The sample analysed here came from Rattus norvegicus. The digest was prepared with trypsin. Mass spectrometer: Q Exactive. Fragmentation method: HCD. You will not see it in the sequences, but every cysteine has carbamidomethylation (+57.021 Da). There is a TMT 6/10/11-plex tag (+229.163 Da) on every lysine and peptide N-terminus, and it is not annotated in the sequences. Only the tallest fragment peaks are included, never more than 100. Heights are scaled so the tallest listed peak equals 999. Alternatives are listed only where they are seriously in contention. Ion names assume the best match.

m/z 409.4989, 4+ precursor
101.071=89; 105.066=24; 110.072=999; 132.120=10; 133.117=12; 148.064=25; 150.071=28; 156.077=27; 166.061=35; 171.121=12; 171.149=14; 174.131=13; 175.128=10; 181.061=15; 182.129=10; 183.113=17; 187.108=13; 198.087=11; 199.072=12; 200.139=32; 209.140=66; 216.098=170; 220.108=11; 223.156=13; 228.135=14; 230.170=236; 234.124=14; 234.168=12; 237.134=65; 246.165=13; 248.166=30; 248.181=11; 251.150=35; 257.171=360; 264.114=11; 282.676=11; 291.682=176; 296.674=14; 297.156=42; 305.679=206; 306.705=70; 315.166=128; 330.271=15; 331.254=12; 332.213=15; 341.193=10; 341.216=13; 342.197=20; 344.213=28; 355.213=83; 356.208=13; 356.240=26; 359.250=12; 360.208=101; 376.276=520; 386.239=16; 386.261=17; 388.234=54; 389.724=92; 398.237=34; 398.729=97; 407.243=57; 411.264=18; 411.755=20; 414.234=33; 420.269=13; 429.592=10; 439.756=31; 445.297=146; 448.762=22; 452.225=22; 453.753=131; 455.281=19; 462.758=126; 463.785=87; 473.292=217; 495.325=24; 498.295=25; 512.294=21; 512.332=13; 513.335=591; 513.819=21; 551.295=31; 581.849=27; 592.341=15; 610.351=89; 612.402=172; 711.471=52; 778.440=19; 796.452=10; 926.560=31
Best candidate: unknown
Precursor neutral mass: 1633.966 Da